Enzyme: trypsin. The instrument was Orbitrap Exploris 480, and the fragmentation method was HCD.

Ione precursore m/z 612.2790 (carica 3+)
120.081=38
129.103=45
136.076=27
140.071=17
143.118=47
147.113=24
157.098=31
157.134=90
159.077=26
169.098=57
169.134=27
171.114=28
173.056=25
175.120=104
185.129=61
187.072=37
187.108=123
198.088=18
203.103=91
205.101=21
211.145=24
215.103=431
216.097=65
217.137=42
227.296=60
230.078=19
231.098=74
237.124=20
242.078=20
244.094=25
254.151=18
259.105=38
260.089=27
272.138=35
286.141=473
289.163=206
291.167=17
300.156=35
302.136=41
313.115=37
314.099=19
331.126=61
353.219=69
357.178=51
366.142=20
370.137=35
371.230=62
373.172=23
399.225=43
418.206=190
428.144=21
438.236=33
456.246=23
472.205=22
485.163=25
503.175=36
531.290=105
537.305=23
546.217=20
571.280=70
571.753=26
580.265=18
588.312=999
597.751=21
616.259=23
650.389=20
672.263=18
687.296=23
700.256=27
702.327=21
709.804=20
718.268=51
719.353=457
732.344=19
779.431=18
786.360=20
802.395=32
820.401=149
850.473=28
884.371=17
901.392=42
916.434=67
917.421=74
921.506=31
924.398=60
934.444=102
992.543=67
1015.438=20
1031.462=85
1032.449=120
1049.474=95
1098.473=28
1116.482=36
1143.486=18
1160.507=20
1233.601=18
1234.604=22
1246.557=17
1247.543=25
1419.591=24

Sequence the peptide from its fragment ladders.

The neutral mass of the precursor (m/z 612.2790, 3+) is 1833.815 Da.

y fragments, read from the C-terminus, starting with one water and one proton (19.018):
y1 175.120: +156.102 = R
y2 289.163: +114.043 = N
y3 418.206: +129.043 = E
y4 531.290: +113.084 = L/I
y5 588.312: +57.022 = G
y6 719.353: +131.041 = M
y7 820.401: +101.048 = T
y8 934.444: +114.043 = N
y9 1049.474: +115.030 = D
Gap between the last y ion and the whole peptide (MH+): 785.35 = residues not identified by this step

b-ion series, N-terminus onward, starting at 1.007 (a proton):
b2 215.103: +214.096 = maybe D + V; order not shown
b3 286.141: +71.038 = A
b4 399.225: +113.084 = L/I
b5 456.246: +57.021 = G
b6 571.280: +115.034 = D
b8 786.360: +215.080 = maybe N + T, or Q + S; order not shown
b9 901.392: +115.032 = D
b10 1015.438: +114.046 = N
b11 1116.482: +101.044 = T

Sequence with mass gaps: {214.096}ALGD{215.080}DNTMGLENR. Leu and Ile weigh the same, so both are written L.

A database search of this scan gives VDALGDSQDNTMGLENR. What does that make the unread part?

Gap 214.096 -> VD (214.095)
Gap 215.080 -> SQ (215.091)
Whole peptide: calculated 1833.816 Da, measured 1833.815.

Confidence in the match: secure
Peak labels: 143.118 is int LG-CO, 157.134 is int AL-CO, 159.077 is int DA-CO, 171.114 is int LG, 173.056 is int GD, 175.120 is y1, 185.129 is int AL, 187.072 is int DA, 187.108 is a2, 198.088 is int SQ-H2O, 215.103 is b2, 216.097 is int SQ, 230.078 is int DN, 242.078 is int GDS-H2O, 244.094 is int QD, 260.089 is int GDS, 272.138 is y2-NH3, 286.141 is b3, 289.163 is y2, 300.156 is int DAL, 313.115 is int DSQ-H2O, 331.126 is int DSQ, 357.178 is int LEN, 371.230 is a4, 373.172 is int LGDS, 399.225 is b4, 418.206 is y3, 438.236 is b5-H2O, 456.246 is b5, 531.290 is y4, 571.280 is b6, 580.265 is y10-H2O²⁺, 588.312 is y5, 702.327 is y6-NH3, 709.804 is y13-H2O²⁺, 719.353 is y6, 786.360 is b8, 802.395 is y7-H2O, 820.401 is y7, 884.371 is b9-NH3, 901.392 is b9, 916.434 is y8-H2O, 917.421 is y8-NH3, 934.444 is y8, 1015.438 is b10, 1031.462 is y9-H2O, 1032.449 is y9-NH3, 1049.474 is y9, 1098.473 is b11-H2O, 1116.482 is b11, 1160.507 is y10-NH3, 1246.557 is y11-H2O, 1419.591 is y13-NH3